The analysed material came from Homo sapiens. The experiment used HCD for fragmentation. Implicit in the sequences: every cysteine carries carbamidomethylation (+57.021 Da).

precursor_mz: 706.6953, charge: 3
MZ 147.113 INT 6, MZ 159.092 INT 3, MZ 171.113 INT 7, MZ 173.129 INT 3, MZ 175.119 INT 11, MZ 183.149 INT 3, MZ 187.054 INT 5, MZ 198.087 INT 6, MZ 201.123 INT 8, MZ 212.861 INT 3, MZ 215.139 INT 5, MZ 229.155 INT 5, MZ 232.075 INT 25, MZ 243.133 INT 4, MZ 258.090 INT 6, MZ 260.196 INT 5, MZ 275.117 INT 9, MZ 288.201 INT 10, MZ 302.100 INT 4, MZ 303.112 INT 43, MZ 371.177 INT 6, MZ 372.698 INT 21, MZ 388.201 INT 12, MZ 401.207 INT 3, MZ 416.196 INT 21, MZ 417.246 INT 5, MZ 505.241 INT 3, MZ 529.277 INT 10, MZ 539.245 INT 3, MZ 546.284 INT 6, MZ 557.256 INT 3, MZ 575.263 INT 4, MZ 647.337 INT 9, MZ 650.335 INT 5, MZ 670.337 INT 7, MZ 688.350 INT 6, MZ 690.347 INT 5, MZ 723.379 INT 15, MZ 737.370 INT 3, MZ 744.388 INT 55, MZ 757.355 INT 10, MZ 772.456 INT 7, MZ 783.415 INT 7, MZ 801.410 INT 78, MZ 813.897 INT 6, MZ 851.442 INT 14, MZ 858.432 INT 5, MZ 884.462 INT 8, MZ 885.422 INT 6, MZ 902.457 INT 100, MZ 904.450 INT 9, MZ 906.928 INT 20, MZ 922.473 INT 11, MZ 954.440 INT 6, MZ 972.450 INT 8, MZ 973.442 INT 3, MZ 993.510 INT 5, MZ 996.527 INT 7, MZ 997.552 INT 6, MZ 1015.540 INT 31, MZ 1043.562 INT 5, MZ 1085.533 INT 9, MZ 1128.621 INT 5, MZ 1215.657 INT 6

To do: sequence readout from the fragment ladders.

Precursor (3+) at m/z 706.6953: neutral mass 2117.064 Da.

Starting from water plus a proton (19.018), the y series reads from the C-terminus:
y1 175.119: +156.101 = R
y2 288.201: +113.082 = L/I
y3 417.246: +129.045 = E
y4 546.284: +129.038 = E
y5 647.337: +101.053 = T
y6 744.388: +97.051 = P
y7 801.410: +57.022 = G
y8 902.457: +101.047 = T
y9 1015.540: +113.083 = L/I
y10 1128.621: +113.081 = L/I
y11 1215.657: +87.036 = S
From the last y ion to the whole peptide (MH+): 902.41 = a gap of unknown composition

The b series is read from the N-terminus and starts from a proton (1.007):
b2 232.075: +231.068 = possibly A + C(+57.02) (order not shown)
b3 303.112: +71.037 = A
b4 416.196: +113.084 = L/I
b5 529.277: +113.081 = L/I

Between the cleavages of b 529.277 and y 1215.657, by the precursor mass: 374.14 = a gap of unknown composition

Sequence with mass gaps: (231.068 Da)ALL(374.14 Da)SLLTGPTEELR. Mass does not tell L from I, so L stands for either.

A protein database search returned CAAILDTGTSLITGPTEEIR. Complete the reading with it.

The gap of 231.068 is C(cam)A, calculated 231.068.
The gap of 374.14 is DTGT, calculated 374.144.
Calculated mass 2117.067 Da; observed 2117.064 Da.

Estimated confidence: very high
Peaks accounted for: {"173.129": "internal SL-CO", "175.119": "y1", "201.123": "internal SL", "215.139": "internal IT", "232.075": "b2", "243.133": "internal EI", "275.117": "a3", "288.201": "y2", "303.112": "b3", "372.698": "y6^2+", "388.201": "a4", "401.207": "y7^2+", "416.196": "b4", "417.246": "y3", "529.277": "b5", "546.284": "y4", "647.337": "y5", "744.388": "y6", "801.410": "y7", "902.457": "y8", "972.450": "b10-H2O", "1015.540": "y9", "1085.533": "b11-H2O", "1128.621": "y10", "1215.657": "y11"}